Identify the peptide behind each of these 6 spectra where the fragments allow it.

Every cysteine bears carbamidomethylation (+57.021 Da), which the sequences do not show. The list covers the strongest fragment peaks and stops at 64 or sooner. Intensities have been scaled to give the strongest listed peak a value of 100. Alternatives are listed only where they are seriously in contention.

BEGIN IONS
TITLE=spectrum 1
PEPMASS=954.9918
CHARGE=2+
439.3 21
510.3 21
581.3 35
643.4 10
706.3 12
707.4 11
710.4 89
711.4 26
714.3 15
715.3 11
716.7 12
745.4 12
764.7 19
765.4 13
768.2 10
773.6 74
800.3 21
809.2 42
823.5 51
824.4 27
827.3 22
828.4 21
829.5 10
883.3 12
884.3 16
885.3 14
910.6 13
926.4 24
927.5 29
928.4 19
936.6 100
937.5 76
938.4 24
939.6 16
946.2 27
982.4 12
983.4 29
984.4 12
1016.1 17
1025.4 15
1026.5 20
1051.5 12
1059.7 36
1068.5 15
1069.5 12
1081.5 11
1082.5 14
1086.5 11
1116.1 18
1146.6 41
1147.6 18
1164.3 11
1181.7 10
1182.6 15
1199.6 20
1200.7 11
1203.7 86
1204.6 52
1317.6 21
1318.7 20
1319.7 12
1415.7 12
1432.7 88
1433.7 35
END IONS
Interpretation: EYALNN[Deamidated]GPILIEAATYR, probability 90% / EYALN[Deamidated]NGPILIEAATYR, probability 10%
The peaks do not settle the modification site.
Peaks accounted for for the first candidate: y3 = 439.3; y4 = 510.3; y5 = 581.3; b6 = 706.3; y6 = 710.4; y6 isotope = 711.4; b7-H2O = 745.4; y14^2 = 773.6; y15^2 = 809.2; y7 = 823.5; y7 isotope = 824.4; y8 = 936.6; y8 isotope = 937.5; p-H2O^2 = 946.2; b10-H2O = 1068.5; b10-H2O isotope = 1069.5; b10 = 1086.5; y10 = 1146.6; y10 isotope = 1147.6; b11-H2O = 1181.7; b11-NH3 = 1182.6; b11 = 1199.6; b11 isotope = 1200.7; y11 = 1203.7; y11 isotope = 1204.6; y12 = 1318.7; y12 isotope = 1319.7; y13 = 1432.7; y13 isotope = 1433.7

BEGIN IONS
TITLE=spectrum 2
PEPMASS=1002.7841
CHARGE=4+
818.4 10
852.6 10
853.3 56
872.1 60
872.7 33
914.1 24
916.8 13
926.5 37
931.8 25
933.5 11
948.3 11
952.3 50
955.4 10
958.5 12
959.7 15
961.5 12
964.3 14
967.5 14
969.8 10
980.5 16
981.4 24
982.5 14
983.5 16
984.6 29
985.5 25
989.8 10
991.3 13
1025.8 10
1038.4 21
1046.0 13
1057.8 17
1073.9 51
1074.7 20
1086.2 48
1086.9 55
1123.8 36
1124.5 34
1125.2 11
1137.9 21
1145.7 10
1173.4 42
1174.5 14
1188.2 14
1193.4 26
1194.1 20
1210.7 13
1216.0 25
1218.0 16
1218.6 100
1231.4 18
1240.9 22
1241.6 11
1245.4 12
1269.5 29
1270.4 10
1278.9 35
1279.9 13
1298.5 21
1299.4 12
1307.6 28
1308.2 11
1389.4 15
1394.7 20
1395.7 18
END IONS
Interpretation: DGPCPPPLVQGLYGPGQQADPSATLSDHLLLAVLQLLR isolated at M+1, probability 35% / DGPCPPPLVQGLYGPGQQADPSATLSDHLLLAVLQ[Deamidated]LLR, probability 15%
The extra dalton could be deamidation or an isotope peak.
Peaks accounted for for the first candidate: y15^2 or y24^3 = 853.3; y25^3 = 872.1; y26^3 = 926.5; b9 = 933.5; y19^2 = 1038.4; y20^2 = 1073.9; y21^2 = 1137.9; y24^2 = 1278.9; y25^2 = 1307.6; b13 = 1394.7; b13 isotope = 1395.7

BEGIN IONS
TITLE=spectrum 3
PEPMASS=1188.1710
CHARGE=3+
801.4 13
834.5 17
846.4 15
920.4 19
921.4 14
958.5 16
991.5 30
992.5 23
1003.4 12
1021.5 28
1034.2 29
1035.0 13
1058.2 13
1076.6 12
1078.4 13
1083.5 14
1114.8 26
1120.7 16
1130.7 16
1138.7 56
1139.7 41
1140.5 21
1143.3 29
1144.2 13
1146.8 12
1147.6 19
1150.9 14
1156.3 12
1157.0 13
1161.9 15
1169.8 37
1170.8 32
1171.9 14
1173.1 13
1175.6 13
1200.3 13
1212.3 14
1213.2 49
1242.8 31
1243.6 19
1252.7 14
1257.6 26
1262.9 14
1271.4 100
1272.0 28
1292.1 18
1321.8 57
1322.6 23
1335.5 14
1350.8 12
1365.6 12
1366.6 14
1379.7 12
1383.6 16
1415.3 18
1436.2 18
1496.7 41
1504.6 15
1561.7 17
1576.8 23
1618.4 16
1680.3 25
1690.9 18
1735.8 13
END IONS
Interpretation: MEGPTCMITGPCCPN[Deamidated]DIDFNIFGQDGTTEVGK, probability 35% / MEGPTCMITGPCCPNDIDFNIFGQ[Deamidated]DGTTEVGK, probability 20% / MEGPTCMITGPCCPNDIDFN[Deamidated]IFGQDGTTEVGK, probability 15%
The peaks do not settle the modification site.
Peaks accounted for for the first candidate: b8 = 920.4; b8 isotope = 921.4; y10 = 991.5; y10 isotope = 992.5; b9-H2O = 1003.4; b9 = 1021.5; b10 = 1078.4; y20^2 = 1114.8; y11 = 1138.7; y11 isotope = 1139.7; b20-H2O^2 or a11 = 1147.6; b11 = 1175.6; b21^2 = 1213.2; y22^2 = 1242.8; y23^2 = 1271.4; y24^2 = 1321.8; b12 = 1335.5; y13 = 1365.6; b30^2 = 1680.3

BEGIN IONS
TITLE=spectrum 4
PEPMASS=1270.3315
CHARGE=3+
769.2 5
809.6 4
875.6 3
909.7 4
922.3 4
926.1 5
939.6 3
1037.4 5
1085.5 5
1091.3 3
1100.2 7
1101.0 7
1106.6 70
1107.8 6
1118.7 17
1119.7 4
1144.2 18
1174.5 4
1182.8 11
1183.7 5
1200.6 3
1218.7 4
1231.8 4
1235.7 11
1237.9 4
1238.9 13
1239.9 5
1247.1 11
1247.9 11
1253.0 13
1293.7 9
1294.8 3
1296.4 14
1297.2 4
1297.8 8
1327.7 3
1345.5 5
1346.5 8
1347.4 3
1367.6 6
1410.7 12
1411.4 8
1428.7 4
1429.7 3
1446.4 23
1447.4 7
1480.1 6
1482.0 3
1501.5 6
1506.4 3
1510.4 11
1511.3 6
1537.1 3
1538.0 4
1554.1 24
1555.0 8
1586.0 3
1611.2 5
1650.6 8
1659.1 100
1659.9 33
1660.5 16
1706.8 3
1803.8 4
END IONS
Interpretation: DYTLPLSQAEVVQEGNDVTLVGWGTQ[Deamidated]VHVLLEVAK, probability 40% / DYTLPLSQAEVVQ[Deamidated]EGNDVTLVGWGTQVHVLLEVAK, probability 5%
The peaks do not settle the modification site.
Peaks accounted for for the first candidate: y16^2 = 875.6; y17^2 = 926.1; y31^3 = 1106.6; y32^3 = 1144.2; b11-NH3 = 1200.6; y11 = 1237.9; y23^2 = 1247.1; y25^2 = 1346.5; y26^2 = 1410.7; y27^2 = 1446.4; y28^2 = 1510.4; y14 = 1538.0; y29^2 = 1554.1; y31^2 = 1659.1

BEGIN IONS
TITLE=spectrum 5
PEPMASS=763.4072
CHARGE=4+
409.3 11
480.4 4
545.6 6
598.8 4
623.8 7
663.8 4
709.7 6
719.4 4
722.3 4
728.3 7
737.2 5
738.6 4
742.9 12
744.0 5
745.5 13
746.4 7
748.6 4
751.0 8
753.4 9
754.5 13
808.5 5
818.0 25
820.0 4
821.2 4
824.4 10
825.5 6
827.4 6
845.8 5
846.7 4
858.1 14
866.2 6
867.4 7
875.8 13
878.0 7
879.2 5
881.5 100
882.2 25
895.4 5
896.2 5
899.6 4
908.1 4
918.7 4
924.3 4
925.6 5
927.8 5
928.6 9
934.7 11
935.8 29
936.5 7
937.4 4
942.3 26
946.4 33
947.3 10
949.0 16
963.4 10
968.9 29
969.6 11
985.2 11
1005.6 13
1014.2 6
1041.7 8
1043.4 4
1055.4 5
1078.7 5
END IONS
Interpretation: N[Deamidated]NKPVNTSILNPLVHLLGDDAACIAYVK, probability 30% / NN[Deamidated]KPVNTSILNPLVHLLGDDAACIAYVK, probability 25% / NNKPVN[Deamidated]TSILNPLVHLLGDDAACIAYVK, probability 20% / NNKPVNTSILNPLVHLLGDDAACIAYVK isolated at M+1, probability 15%
Peaks accounted for for the first candidate: y3 = 409.3; y4 = 480.4; y6 = 753.4; y7 = 824.4; y7 isotope = 825.5; b24^3 = 858.1; b25^3 = 881.5; y8 = 895.4; b9 = 969.6; y18^2 = 985.2; y19^2 = 1041.7; b20^2 = 1078.7

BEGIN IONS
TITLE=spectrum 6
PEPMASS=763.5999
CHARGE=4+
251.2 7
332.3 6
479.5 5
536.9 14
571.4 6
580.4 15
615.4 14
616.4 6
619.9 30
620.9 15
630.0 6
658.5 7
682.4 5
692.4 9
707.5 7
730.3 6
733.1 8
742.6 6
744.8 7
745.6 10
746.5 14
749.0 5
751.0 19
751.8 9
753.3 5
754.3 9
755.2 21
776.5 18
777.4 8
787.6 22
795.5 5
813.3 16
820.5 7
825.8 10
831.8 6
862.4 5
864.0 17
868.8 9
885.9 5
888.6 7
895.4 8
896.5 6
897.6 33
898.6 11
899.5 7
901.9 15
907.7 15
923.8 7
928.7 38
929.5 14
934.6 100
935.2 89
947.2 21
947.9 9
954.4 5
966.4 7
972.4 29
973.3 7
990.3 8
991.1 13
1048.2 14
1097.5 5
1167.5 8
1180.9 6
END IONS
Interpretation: HIVINN[Deamidated]GAHDSVGGQPTDAGNHEDFSFSK, probability 85% / HIVIN[Deamidated]NGAHDSVGGQPTDAGNHEDFSFSK, probability 15%
The peaks do not settle the modification site.
Peaks accounted for for the first candidate: b2 = 251.2; b3-H2O = 332.3; b10^2 = 536.9; b11^2 = 580.4; y5 = 615.4; y5 isotope = 616.4; y11^2 = 619.9; b12^2 = 630.0; b13^2 = 658.5; b6 = 692.4; y6 = 730.3; b15^2 = 751.0; y14^2 = 776.5; y23^3 = 787.6; b24^3 = 813.3; b8 = 820.5; y24^3 = 825.8; y25^3 = 864.0; y16^2 = 868.8; y17^2 = 897.6; b18^2 = 907.7; y27-H2O^3 = 928.7; y18^2 = 947.2; y28^3 = 972.4; y20^2 = 1048.2; y10 = 1167.5

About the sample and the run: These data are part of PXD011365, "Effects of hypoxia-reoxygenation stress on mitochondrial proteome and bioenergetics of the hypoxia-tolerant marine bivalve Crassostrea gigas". Material from Magallana gigas was analysed. Digestion was done with trypsin. Low-resolution MS/MS; allow 0.5 m/z on fragment masses.